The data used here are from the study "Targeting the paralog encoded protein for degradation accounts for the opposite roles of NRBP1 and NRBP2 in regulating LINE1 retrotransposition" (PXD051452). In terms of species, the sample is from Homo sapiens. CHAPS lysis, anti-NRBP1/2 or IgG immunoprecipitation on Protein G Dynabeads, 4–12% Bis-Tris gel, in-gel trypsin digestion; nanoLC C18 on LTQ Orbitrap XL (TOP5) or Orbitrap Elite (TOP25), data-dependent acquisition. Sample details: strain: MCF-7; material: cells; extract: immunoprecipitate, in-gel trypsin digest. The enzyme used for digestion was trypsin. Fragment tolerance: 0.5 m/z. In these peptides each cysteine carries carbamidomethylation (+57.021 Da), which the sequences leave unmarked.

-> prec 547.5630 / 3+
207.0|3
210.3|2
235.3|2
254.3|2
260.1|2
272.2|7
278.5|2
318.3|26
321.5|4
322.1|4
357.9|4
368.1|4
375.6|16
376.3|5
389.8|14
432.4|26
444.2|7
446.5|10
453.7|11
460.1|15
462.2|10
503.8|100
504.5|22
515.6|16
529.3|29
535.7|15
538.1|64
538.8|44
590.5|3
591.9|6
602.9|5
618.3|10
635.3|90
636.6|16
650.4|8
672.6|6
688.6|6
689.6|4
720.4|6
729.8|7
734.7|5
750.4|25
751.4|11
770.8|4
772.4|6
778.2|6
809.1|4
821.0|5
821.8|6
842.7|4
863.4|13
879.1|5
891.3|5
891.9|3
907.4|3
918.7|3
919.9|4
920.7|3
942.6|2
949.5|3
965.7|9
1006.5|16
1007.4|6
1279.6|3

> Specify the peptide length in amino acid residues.
Residue count: 13.

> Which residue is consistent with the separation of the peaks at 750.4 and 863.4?
Between the peaks lies a gap of 113.0, matching leucine or isoleucine (L/I), for which the residue mass is 113.1.

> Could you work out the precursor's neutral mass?
Applying (m/z − 1.00728) × 3 yields 1639.667 Da.

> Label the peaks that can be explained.
538.1,y4
635.3,y5 +P
318.3,y5(2+)
750.4,y6 +D
375.6,y6(2+)
863.4,y7 +L
432.4,y7(2+)
235.3,b2 +AY
260.1,b4(2+) +HM[Oxidation]
618.3,b5 +V
389.8,b6(2+) +C
446.5,b7(2+) +L
1006.5,b8 +D
503.8,b8(2+)
751.4,y6+i
1007.4,b8+i

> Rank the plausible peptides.
AYHM[Oxidation]VCLDPDM[Oxidation]EK
Match probability: 0.99

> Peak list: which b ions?
b2, b4, b5, b6, b7 and b8.

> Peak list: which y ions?
y4, y5, y6 and y7.